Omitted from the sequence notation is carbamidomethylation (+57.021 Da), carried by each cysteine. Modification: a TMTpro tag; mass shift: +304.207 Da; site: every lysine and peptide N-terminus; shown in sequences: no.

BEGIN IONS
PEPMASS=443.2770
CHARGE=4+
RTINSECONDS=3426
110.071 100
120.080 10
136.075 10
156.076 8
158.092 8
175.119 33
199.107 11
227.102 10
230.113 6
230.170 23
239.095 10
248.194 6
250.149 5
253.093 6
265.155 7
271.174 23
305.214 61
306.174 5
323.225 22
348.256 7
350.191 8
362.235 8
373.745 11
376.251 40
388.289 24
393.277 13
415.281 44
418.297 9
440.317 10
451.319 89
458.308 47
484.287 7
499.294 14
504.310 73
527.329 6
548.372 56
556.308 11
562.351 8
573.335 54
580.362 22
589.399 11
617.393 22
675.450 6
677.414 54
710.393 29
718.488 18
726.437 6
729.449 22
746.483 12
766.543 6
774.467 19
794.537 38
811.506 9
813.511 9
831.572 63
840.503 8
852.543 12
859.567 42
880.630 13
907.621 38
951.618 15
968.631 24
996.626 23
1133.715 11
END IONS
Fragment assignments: 451.319 -> y1 +K, 580.362 -> y2 +E, 677.414 -> y3 +P, 774.467 -> y4 +P, 675.450 -> b3 +RLT, 746.483 -> b4 +A, 373.745 -> b4^2, 859.567 -> b5 +L, 996.626 -> b6 +H, 562.351 -> y2-H2O, 718.488 -> a4, 831.572 -> a5, 968.631 -> a6, 110.071 -> imm. H, 305.214 -> whole tag
Sequence: RLTALHPPEK
Probability correct: 0.98
Other contenders: -
Molecular formula: C68[13C]14H138N18[15N]4O20 | Mass error: -1.1 ppm | Bond coverage: 7 of 9 | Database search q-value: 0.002 | Source protein: Signal recognition particle receptor subunit alpha (Srpra, Q9DBG7) | Position in protein: 469-478 | Protein's organism: Mus musculus | Neutral mass: 1769.079 Da | Residues the ladder does not order: R1-T3

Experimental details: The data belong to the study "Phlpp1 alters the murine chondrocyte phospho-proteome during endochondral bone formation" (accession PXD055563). Sample species: Mus musculus. Sample conditions: material: chondrocytes; extract: total protein (unenriched); fraction: 02. Proteins were digested with trypsin. The data come from Orbitrap Fusion Lumos.